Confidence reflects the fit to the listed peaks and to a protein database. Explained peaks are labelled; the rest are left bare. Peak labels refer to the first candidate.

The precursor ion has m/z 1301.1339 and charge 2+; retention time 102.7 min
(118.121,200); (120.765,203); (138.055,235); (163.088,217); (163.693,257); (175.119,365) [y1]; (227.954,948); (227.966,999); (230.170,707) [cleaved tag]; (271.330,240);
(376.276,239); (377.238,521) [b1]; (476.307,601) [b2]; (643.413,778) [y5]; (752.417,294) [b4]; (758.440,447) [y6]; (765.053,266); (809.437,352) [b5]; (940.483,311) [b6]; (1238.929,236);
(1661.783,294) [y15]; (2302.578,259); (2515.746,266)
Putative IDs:
1. [TMT6plex]-FVFEGMEESGSEGLDDLLLER 0.90
PTMs: a TMT 6/10/11-plex tag on the N-terminus; Molecular formula: C111[13C]4H178N25[15N]O40S; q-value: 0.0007; From protein: Carnosine dipeptidase 2, isoform A (Cndp2, Q8MT58); Taxon: Drosophila melanogaster; Precursor neutral mass: 2600.253 Da

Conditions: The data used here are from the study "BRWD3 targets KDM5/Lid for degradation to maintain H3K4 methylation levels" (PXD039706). The sample derives from Drosophila melanogaster. Experimental condition: material: embryos; time: 18-24 h after egg laying; extract: anti-HA immunoprecipitation; mixed conditions: BRWD3-HA IP and Oregon-R control IP, 3 replicates each. enzyme=trypsin. Instrument used: Orbitrap Fusion. Fragmentation used: HCD.